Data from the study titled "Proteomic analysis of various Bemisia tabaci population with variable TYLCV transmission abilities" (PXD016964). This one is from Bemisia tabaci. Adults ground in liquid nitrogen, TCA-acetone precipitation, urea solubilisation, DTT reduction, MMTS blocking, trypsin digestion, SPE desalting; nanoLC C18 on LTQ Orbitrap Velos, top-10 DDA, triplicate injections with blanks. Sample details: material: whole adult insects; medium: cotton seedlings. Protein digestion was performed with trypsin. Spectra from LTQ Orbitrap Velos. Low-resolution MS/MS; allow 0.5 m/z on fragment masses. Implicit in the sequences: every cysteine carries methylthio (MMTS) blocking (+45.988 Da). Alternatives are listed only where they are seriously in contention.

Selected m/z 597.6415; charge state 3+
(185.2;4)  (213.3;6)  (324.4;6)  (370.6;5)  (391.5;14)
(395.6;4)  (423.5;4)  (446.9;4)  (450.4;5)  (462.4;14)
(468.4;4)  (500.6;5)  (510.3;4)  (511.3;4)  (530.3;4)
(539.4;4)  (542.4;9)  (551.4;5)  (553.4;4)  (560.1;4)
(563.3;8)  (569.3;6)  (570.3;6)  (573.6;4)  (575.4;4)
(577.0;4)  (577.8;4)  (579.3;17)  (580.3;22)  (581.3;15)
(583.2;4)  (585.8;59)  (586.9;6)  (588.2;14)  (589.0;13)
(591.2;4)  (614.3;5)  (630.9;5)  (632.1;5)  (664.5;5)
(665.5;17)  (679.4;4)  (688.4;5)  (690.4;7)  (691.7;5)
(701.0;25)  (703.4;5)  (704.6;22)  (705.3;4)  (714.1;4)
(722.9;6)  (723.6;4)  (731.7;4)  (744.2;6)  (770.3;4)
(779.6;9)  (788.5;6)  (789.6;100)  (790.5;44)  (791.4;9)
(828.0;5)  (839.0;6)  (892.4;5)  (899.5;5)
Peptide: SQISIEQLTTDLASER
Probability correct: 90%
Competing matches: none found
Mods: none | Elemental formula: C74H127N21O30 | Precursor mass error: -1.7 ppm | Bond coverage: 7 of 15 | Source protein: Myosin heavy chain, non-muscle (BEMITA_LOCUS4363, A0A9P0CAJ2) | Residues: 1761-1776 | Species: Bemisia tabaci
Peak annotations: 391.5 y3; 446.9 y8²⁺; 462.4 y4; 542.4 b10-H2O²⁺; 575.4 y5; 665.5 b12²⁺; 688.4 y12²⁺; 690.4 y6; 701.0 b13²⁺; 779.6 y14-H2O²⁺; 788.5 y14²⁺; 892.4 y8; 899.5 b8